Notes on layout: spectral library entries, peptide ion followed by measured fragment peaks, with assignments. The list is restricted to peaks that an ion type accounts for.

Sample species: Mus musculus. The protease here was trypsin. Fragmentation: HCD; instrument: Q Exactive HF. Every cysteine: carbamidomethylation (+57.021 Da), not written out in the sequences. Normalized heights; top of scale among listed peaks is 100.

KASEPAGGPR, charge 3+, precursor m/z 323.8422
112.087[14%] (Imm-R-NH3)
158.093[19%] (y1-NH3+)
175.119[100%] (y1+)
183.113[8%] (b2-NH3+)
254.161[14%] (y2-H2O+)
255.145[30%] (y2-NH3+)
272.172[62%] (y2+)
369.188[8%] (y4-NH3+)
386.215[39%] (y4+)
416.214[22%] (b4+)
457.252[11%] (y5+)
Chance of being right: 99%

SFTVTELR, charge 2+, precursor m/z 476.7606
120.081[59%] (Imm-F)
158.092[8%] (y1-NH3+)
175.119[23%] (y1+)
207.113[100%] (a2+)
235.108[15%] (b2+)
271.176[8%] (y2-NH3+)
288.203[35%] (y2+)
318.145[10%] (b3-H2O+)
518.293[32%] (y4+)
617.363[20%] (y5+)
718.410[50%] (y6+)
Chance of being right: 99%

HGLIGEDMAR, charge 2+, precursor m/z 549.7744
110.072[100%] (Imm-H)
158.093[13%] (y1-NH3+)
167.093[14%] (a2+)
175.119[54%] (y1+)
195.088[55%] (b2+)
229.130[6%] (y2-NH3+)
290.161[36%] (b3-H2O+)
302.098[6%] (internal GED)
308.172[21%] (b3+)
377.197[35%] (y3+)
492.225[6%] (y4+)
678.289[27%] (y6+)
791.373[27%] (y7+)
904.457[19%] (y8+)
961.479[46%] (y9+)
Chance of being right: 99%

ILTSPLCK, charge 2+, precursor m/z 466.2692
129.103[16%] (y1-H2O+)
130.087[8%] (y1-NH3+)
133.043[8%] (Imm-C(cam))
147.113[10%] (y1+)
183.150[16%] (internal PL-CO)
199.181[94%] (a2+)
211.145[18%] (internal PL)
227.176[21%] (b2+)
259.144[4%] (y4++)
274.122[5%] (internal LC)
280.166[8%] (internal SPL-H2O)
289.133[16%] (y2-H2O+)
290.117[9%] (y2-NH3+)
298.176[4%] (internal SPL)
307.144[100%] (y2+)
371.175[30%] (internal PLC)
399.224[5%] (internal LTSP)
420.228[14%] (y3+)
499.271[5%] (y4-H2O+)
517.281[97%] (y4+)
604.314[22%] (y5+)
705.361[40%] (y6+)
800.435[7%] (y7-H2O+)
818.446[13%] (y7+)
Chance of being right: 99%